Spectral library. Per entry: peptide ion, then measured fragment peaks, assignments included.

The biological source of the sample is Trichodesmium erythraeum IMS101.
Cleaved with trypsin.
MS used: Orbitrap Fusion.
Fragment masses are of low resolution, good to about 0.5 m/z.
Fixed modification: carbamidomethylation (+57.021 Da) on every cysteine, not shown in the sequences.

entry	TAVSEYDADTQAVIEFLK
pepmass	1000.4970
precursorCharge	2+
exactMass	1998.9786
# m/z | Relative | Annotation
145.08 | 43 | a2+
171.15 | 29 | 
173.10 | 100 | b2+
217.10 | 29 | 
227.15 | 22 | 
260.23 | 24 | y2+
272.17 | 29 | b3+
298.16 | 19 | 
341.23 | 58 | b4-H2O+
342.24 | 19 | 
353.13 | 21 | 
371.14 | 28 | 
390.16 | 27 | y3-NH3+
399.20 | 23 | 
407.22 | 39 | y3+
416.21 | 20 | 
470.27 | 26 | b5-H2O+
487.18 | 19 | 
495.16 | 18 | 
515.22 | 19 | 
518.23 | 21 | y4-H2O+
536.31 | 61 | y4+
602.22 | 29 | 
649.37 | 62 | y5+
650.35 | 24 | y5+ isotope
743.40 | 18 | 
747.38 | 23 | 
748.44 | 57 | y6+
749.36 | 22 | y6+ isotope
819.46 | 46 | y7+
975.48 | 18 | 
1048.54 | 34 | y9+
1049.53 | 22 | y9+ isotope
1163.60 | 37 | y10+
1234.56 | 29 | y11+ or b12-H2O+
1235.60 | 27 | 
1349.65 | 36 | y12+
1350.65 | 18 | y12+ isotope
1512.73 | 18 | y13+
1513.71 | 19 | y13+ isotope
//
Probability: 99%

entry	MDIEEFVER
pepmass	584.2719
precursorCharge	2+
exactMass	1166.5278
# m/z | Relative | Annotation
130.19 | 9 | 
136.15 | 11 | 
157.12 | 7 | y1-H2O+
159.06 | 17 | 
174.08 | 8 | 
175.11 | 23 | y1+
201.13 | 24 | 
215.12 | 8 | 
219.07 | 21 | a2+
231.11 | 8 | 
243.09 | 10 | 
247.08 | 39 | b2+
258.11 | 7 | 
259.09 | 8 | 
287.17 | 7 | y2-NH3+
341.09 | 8 | 
358.08 | 10 | 
360.11 | 8 | b3+
369.18 | 7 | 
403.21 | 9 | y3+
462.20 | 9 | 
487.18 | 7 | 
523.28 | 8 | 
550.28 | 51 | y4+
550.67 | 8 | 
551.20 | 14 | 
679.31 | 73 | y5+
680.36 | 29 | y5+ isotope
757.28 | 8 | 
768.35 | 11 | 
790.37 | 19 | y6-H2O+
791.35 | 10 | 
792.44 | 8 | 
808.40 | 100 | y6+
809.36 | 42 | y6+ isotope
810.41 | 9 | 
921.51 | 41 | y7+
922.47 | 26 | y7+ isotope
1036.44 | 41 | y8+
1037.47 | 23 | y8+ isotope
//
Probability: 99%

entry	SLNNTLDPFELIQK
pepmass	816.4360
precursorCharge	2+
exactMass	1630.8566
# m/z | Relative | Annotation
147.17 | 10 | y1+
173.17 | 54 | a2+
201.16 | 24 | b2+
229.10 | 27 | 
245.08 | 9 | 
257.22 | 13 | y2-H2O+
258.14 | 20 | y2-NH3+
275.20 | 16 | y2+
312.16 | 18 | 
313.14 | 13 | 
330.14 | 12 | 
374.16 | 32 | 
388.28 | 21 | y3+
412.25 | 8 | b4-NH3+
427.23 | 8 | 
468.21 | 8 | 
487.25 | 44 | 
488.22 | 11 | 
489.25 | 15 | 
495.23 | 8 | y8++
501.32 | 24 | y4+
512.22 | 9 | b5-H2O+
513.21 | 10 | b5-NH3+
530.29 | 10 | b5+
541.23 | 8 | 
572.35 | 8 | 
600.34 | 26 | 
601.32 | 26 | 
602.28 | 34 | y10++
603.26 | 11 | 
630.36 | 16 | y5+
715.36 | 31 | 
716.36 | 8 | 
874.48 | 100 | y7+
875.49 | 43 | y7+ isotope
989.45 | 39 | y8+
990.47 | 17 | y8+ isotope
1102.57 | 20 | y9+
1103.59 | 15 | y9+ isotope
1203.62 | 9 | y10+
//
Probability: 99%

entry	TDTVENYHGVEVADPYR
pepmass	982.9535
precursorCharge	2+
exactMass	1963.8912
# m/z | Relative | Annotation
175.06 | 17 | y1+
300.08 | 23 | b3-H2O+
346.96 | 19 | 
418.21 | 20 | y3-NH3+
435.20 | 100 | y3+
436.23 | 28 | y3+ isotope
528.15 | 15 | b5-H2O+
607.40 | 16 | 
613.07 | 14 | 
659.98 | 14 | 
675.91 | 15 | 
708.40 | 13 | b13++
710.34 | 23 | y12++
741.69 | 14 | 
761.27 | 13 | 
772.46 | 15 | 
776.17 | 14 | 
778.30 | 13 | 
794.75 | 16 | 
814.60 | 26 | b15++
859.31 | 19 | 
867.28 | 22 | 
870.99 | 48 | 
872.13 | 32 | 
875.57 | 15 | 
884.23 | 27 | 
889.79 | 17 | 
922.56 | 12 | 
922.98 | 20 | 
929.33 | 12 | 
962.71 | 69 | 
971.05 | 16 | 
1005.43 | 33 | y9+
1105.29 | 12 | 
1108.59 | 13 | 
1142.62 | 24 | y10+
1310.46 | 15 | 
1314.63 | 13 | 
1316.55 | 12 | a12+
1483.46 | 12 | 
//
Probability: 99%